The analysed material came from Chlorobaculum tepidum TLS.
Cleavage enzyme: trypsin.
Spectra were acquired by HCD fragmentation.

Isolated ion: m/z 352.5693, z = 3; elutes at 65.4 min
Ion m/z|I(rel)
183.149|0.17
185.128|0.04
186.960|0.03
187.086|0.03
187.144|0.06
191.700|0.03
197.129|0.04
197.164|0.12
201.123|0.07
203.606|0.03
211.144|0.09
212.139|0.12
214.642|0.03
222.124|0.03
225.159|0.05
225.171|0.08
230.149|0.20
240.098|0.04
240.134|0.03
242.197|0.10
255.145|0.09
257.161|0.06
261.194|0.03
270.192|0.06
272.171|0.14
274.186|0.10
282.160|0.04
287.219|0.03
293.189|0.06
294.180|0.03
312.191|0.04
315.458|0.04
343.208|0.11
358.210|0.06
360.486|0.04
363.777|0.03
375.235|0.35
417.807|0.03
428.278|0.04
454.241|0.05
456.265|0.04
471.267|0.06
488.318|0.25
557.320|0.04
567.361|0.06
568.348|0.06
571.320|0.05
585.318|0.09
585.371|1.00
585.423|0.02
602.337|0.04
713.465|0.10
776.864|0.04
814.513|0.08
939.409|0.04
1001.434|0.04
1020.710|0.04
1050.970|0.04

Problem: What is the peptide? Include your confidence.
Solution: KLTKPLTVR, high

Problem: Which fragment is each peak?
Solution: 585.371 y5; 375.235 y3; 488.318 y4; 230.149 internal TK; 183.149 internal PL-CO; 212.139 internal TK-H2O; 274.186 y2; 713.465 y6; 211.144 internal PL; 814.513 y7; 201.123 internal TV; 568.348 y5-NH3; 358.210 y3-NH3; 567.361 y5-H2O; 257.161 y2-NH3; 293.189 y5++; 225.159 b2-NH3; 312.191 internal PLT; 294.180 internal PLT-H2O

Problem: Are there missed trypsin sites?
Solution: It contains 1, located after K1.

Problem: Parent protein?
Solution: PNPLA domain-containing protein (CT1556, Q8KC70), residues 459 to 467.

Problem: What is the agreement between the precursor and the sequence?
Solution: With a calculated m/z of 352.5694, the error comes to -0.2 ppm.